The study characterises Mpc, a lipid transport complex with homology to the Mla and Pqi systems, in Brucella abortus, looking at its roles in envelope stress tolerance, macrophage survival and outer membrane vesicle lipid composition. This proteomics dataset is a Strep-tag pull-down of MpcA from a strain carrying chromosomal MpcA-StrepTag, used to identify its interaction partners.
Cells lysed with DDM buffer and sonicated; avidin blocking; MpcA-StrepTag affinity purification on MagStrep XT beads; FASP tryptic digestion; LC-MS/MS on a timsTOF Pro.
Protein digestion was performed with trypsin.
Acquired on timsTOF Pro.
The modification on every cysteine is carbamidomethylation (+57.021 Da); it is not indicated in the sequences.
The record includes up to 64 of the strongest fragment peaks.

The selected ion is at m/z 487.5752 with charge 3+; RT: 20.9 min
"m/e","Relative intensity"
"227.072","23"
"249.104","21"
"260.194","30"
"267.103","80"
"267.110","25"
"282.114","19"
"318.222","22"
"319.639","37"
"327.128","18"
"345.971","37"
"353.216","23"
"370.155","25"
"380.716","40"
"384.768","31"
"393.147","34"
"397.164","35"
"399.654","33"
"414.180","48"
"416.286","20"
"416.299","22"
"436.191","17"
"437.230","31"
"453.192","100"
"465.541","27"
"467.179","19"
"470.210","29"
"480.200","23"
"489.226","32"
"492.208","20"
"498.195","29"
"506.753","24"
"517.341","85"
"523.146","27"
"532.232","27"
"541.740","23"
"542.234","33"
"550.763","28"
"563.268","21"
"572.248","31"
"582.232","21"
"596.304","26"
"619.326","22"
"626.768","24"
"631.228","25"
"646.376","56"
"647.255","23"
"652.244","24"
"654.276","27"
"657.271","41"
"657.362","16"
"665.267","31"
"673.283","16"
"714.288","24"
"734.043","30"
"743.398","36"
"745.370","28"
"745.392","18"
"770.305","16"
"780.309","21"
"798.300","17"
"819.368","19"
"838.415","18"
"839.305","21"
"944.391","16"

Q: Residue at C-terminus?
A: K, that is, lysine.

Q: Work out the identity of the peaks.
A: 260.194 y2 +LK, 416.286 y4 +VG, 517.341 y5 +T, 646.376 y6 +E, 380.716 y7(2+) +N, 267.110 b2 +EH, 414.180 b3 +F, 944.391 b8, 743.398 y7-NH3, 249.104 b2-H2O, 453.192 b4-H2O, 582.232 b5-H2O, 798.300 b7-NH3, 399.654 b7-NH3(2+)

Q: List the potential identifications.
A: EHFGETNETVGLK
How sure: 99%